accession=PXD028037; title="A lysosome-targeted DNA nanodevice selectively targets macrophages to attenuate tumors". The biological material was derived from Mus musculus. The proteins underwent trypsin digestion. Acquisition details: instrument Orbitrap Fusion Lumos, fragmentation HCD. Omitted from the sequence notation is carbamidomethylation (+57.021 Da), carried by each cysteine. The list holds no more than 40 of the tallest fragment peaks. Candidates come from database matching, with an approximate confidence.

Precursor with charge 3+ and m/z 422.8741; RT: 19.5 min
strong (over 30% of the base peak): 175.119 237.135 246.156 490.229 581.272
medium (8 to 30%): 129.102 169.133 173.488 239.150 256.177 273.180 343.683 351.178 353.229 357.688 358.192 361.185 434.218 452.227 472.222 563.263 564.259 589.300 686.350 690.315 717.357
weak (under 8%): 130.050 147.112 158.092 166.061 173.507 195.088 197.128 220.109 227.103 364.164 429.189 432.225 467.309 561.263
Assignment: VHNTEPVEN(+0.98)AR (confidence 0.99)
Modified residues: deamidation on N9; Formula: C52H83N17O20; Calculated mass: 1265.6000 Da; Cleavages seen: 9 of 10; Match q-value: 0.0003; Protein: Nucleobindin-2 (Nucb2, P81117); Protein positions: 34-44; Residues whose order the peaks leave open: V1-H2
Annotated peaks: 158.092 [y1-NH3+], 169.133 [internal PV-CO], 175.119 [y1+], 197.128 [internal PV], 227.103 [internal EP], 237.135 [b2+], 246.156 [y2+], 343.683 [y6++], 351.178 [b3+], 361.185 [y3+], 434.218 [b4-H2O+], 452.227 [b4+], 472.222 [y4-H2O+], 490.229 [y4+], 563.263 [b5-H2O+], 581.272 [b5+], 589.300 [y5+], 686.350 [y6+]